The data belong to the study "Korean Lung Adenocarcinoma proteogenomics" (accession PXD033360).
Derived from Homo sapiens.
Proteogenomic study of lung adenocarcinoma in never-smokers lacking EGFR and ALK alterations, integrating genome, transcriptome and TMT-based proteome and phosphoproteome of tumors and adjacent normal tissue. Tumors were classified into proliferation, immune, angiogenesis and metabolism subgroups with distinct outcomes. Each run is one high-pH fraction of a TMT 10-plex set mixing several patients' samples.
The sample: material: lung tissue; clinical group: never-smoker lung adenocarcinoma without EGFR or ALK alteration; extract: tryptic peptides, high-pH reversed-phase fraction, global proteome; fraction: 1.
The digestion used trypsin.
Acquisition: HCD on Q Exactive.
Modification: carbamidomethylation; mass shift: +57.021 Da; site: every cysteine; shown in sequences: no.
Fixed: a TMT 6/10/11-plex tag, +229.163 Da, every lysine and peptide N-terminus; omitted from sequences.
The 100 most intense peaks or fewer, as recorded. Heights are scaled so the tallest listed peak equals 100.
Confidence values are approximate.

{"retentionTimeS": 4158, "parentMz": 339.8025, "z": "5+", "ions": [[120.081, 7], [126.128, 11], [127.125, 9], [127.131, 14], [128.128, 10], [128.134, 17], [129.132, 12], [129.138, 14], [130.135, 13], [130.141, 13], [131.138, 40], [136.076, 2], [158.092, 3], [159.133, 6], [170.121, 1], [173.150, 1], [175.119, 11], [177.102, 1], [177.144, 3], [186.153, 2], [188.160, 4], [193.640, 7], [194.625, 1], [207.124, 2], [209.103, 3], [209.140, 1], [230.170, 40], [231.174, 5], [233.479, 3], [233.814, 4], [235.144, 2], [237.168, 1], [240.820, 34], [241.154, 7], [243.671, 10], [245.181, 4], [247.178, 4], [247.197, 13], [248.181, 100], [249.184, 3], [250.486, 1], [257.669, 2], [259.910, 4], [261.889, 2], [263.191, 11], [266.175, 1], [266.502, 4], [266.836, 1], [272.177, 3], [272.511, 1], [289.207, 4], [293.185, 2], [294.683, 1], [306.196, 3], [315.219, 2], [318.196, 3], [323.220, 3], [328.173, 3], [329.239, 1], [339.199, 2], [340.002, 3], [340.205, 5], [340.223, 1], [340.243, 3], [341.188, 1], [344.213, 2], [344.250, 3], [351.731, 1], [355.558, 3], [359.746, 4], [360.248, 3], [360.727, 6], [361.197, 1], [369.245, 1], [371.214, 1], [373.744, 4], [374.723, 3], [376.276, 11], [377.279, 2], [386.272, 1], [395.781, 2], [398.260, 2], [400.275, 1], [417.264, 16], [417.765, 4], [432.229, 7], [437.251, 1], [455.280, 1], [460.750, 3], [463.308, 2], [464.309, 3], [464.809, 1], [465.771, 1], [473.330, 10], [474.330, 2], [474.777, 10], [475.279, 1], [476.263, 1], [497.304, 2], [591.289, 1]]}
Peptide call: RQPHNGFRPK
Match confidence: fairly confident, 90%
Modifications: only the fixed ones; Molecular formula: C70[13C]8H125N23[15N]2O17; Monoisotopic mass: 1693.9894 Da; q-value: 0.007; Taxon: Homo sapiens; Observed mass: 1693.976 Da; Order taken from the database: G6-F7
Annotation:
376.276 → y1
473.330 → y2
237.168 → y2^2
315.219 → y3^2
417.264 → y5^2
437.251 → y9^3
386.272 → b1
193.640 → b1^2
257.669 → b2^2
306.196 → b3^2
374.723 → b4^2
465.771 → y6-NH3^2
497.304 → b2-NH3
120.081 → immonium F
230.170 → whole tag
126.128 → reporter ion
127.125 → reporter ion
127.131 → reporter ion
128.128 → reporter ion
128.134 → reporter ion
129.132 → reporter ion
129.138 → reporter ion
130.135 → reporter ion
130.141 → reporter ion
131.138 → reporter ion
231.174 → whole tag iso1
377.279 → y1 iso1
417.765 → y5^2 iso1
474.330 → y2 iso1